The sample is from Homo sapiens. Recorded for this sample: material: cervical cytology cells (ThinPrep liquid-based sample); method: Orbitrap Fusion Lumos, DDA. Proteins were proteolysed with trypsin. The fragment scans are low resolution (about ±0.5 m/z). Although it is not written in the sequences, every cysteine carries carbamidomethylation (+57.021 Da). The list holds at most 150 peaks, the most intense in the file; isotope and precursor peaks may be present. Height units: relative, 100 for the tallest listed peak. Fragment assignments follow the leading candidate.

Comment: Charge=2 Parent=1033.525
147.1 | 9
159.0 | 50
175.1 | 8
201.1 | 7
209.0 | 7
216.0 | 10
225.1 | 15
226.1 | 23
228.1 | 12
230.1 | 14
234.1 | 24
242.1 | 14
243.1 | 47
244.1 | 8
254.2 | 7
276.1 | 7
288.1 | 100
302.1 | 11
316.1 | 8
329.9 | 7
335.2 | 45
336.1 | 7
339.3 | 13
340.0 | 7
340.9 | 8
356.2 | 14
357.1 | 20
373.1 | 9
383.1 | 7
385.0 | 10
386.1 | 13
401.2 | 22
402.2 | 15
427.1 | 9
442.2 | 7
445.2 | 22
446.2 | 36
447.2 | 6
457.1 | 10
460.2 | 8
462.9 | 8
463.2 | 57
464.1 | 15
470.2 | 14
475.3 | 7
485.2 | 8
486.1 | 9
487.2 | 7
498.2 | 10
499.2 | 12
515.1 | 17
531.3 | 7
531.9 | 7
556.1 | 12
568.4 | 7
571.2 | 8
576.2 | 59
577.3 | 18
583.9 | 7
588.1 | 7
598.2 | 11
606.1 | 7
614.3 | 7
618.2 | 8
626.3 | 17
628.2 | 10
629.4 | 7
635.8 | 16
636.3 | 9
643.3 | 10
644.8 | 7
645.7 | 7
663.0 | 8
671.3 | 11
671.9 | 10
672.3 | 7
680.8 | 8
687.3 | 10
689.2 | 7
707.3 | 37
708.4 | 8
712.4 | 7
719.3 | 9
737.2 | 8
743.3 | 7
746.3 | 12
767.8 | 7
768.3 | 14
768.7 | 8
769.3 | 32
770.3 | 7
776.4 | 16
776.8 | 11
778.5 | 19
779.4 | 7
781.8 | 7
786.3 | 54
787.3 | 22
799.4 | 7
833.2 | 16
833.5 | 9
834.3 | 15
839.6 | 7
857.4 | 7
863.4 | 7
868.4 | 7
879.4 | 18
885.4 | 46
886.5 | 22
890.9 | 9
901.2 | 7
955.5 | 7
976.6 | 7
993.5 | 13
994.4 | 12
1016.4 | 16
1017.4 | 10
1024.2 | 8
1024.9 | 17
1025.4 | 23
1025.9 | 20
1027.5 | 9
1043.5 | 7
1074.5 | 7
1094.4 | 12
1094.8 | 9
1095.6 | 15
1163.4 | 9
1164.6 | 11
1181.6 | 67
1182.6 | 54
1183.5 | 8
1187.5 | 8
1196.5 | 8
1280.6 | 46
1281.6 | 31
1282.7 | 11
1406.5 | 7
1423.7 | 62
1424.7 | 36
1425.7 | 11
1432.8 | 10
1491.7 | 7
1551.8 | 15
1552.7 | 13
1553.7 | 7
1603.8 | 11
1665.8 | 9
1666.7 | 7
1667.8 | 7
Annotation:
- y1 +K, 147.1
- y2 +S, 234.1
- y3 +T, 335.2
- y4 +Q, 463.2
- y5 +I, 576.2
- y6 +M, 707.3
- y7 +A, 778.5
- y8 +T, 879.4
- y9 +N, 993.5
- y10 +T, 1094.4
- y11 +S, 1181.6
- y12 +V, 1280.6
- y13 +E[Methyl], 1423.7
- y13^2, 712.4
- y14 +K, 1551.8
- y14^2, 776.4
- y15 +N, 1665.8
- y15^2, 833.5
- b2 +SA, 159.0
- b3 +E, 288.1
- b4 +L, 401.2
- b5 +N, 515.1
- b6 +K, 643.3
- b7 +E[Methyl], 786.3
- b8 +V, 885.4
- b11 +STN, 1187.5
- b15, 1603.8
- y2-H2O, 216.0
- y4-H2O, 445.2
- y4-NH3, 446.2
- b4-H2O, 383.1
- b5-NH3, 498.2
- b6-NH3, 626.3
- b7-H2O, 768.3
- b7-NH3, 769.3
- b8-NH3, 868.4
- b9-NH3, 955.5
- a4, 373.1
- a8, 857.4
- y4-NH3+i, 447.2
- y4+i, 464.1
- y5+i, 577.3
- y6+i, 708.4
- b7-NH3+i, 770.3
- y7+i, 779.4
- b7+i, 787.3
- b8+i, 886.5
- y11+i, 1182.6
- y12+i, 1281.6
- y13+i, 1424.7
- y14+i, 1552.7
- y15+i, 1666.7
Call: SAELNKE[Methyl]VSTNTAMIQTSK (confidence 0.90)
Modifications: methylation on E7; Formula: C85H148N24O33S; Monoisotopic mass: 2065.0361 Da; Cleavages seen: 17 of 18; Source protein: Keratin, type I cytoskeletal 13 (KRT13, P13646); Protein positions: 300-318